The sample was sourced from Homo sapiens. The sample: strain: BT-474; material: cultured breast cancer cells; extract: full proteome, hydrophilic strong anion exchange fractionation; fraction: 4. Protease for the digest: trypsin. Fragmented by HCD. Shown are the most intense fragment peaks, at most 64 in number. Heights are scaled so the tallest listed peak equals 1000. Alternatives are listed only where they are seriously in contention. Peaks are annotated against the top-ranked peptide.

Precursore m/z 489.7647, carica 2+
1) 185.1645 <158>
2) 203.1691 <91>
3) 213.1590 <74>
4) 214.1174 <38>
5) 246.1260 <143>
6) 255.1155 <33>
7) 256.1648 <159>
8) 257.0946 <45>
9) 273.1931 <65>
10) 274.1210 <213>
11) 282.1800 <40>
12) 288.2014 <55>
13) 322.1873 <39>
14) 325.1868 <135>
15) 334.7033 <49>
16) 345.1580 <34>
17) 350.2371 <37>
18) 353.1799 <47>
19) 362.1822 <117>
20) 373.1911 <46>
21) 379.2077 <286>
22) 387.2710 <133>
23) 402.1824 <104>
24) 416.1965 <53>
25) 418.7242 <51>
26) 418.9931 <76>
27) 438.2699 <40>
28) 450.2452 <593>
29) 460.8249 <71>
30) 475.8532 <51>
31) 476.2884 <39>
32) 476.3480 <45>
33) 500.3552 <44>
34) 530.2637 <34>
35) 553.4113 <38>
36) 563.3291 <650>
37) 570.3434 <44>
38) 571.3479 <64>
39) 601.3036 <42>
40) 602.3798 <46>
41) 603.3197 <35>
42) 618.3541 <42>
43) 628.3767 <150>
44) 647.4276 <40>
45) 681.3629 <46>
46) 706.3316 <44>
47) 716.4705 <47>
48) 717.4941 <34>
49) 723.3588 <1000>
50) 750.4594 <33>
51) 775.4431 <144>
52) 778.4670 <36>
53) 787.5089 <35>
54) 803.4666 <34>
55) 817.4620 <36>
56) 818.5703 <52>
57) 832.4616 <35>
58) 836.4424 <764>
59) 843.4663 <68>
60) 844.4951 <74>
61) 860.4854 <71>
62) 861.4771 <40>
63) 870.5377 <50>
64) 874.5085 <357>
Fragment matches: y_2 +FR 322.1873; y_3 +G 379.2077; y_4 +A 450.2452; y_5 +L 563.3291; y_6 +C[+57.0215] 723.3588; y_6++ 362.1822; y_7 +L 836.4424; y_7++ 418.7242; b_2 +[+43.0058]-VL 256.1648; b_3 +C[+57.0215] 416.1965; y_6-NH3 706.3316; internal-LC[+57.0215]-CO 246.1260; internal-LC[+57.0215] 274.1210; internal-C[+57.0215]LA 345.1580; internal-C[+57.0215]LAG 402.1824
Leading candidate: [+43.0058]-VLC[+57.0215]LAGFR (confidence 0.99)
Mods: carbamylation on the N-terminus and carbamidomethylation on C3
Elemental formula: C43H71N13O11S
Matched intensity: 58%
Backbone bonds with an ion: 6 of 7
Organism: Homo sapiens
Order not fixed by the main ion series: F7-R8